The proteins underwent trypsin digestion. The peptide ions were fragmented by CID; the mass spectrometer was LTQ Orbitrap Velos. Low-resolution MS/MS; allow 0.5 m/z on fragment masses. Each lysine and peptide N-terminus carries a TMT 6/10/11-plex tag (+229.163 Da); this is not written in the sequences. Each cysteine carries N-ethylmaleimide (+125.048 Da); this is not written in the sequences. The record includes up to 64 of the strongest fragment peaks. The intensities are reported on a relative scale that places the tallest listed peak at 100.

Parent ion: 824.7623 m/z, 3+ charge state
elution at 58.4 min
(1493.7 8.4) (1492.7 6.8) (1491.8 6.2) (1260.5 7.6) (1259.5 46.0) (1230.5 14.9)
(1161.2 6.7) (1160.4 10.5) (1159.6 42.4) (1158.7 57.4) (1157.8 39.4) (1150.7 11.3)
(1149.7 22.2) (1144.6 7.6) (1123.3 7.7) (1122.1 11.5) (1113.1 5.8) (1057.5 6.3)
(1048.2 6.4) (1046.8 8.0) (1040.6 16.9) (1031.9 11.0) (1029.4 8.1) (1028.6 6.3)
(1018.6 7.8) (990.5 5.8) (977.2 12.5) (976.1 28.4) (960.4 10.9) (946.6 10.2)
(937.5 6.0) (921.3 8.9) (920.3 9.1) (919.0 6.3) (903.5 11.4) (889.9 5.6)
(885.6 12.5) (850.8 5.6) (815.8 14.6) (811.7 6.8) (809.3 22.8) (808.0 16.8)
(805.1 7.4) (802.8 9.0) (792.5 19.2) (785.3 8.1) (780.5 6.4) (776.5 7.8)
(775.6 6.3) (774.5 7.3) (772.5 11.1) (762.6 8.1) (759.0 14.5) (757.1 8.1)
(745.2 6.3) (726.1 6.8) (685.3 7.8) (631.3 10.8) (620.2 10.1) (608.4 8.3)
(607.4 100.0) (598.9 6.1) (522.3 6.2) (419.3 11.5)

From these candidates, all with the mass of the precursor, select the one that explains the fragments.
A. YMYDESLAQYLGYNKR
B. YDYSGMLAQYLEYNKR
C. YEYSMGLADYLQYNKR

C, that is, YEYSMGLADYLQYNKR.

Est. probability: 99%
Ions assigned: 522.3 is b2 | 607.4 is y7 2+ | 685.3 is b3 | 757.1 is y10 2+ | 772.5 is b4 | 776.5 is y11-H2O 2+ | 785.3 is y11 2+ | 792.5 is y4-NH3 | 809.3 is y4 | 850.8 is y12 2+ | 885.6 is y13-H2O 2+ or b5-H2O | 903.5 is b5 | 937.5 is y5 | 960.4 is b6 | 976.1 is y14 2+ | 1040.6 is y15 2+ | 1144.6 is b8 | 1149.7 is b15 2+ | 1259.5 is b9 | 1260.5 is b9 isotope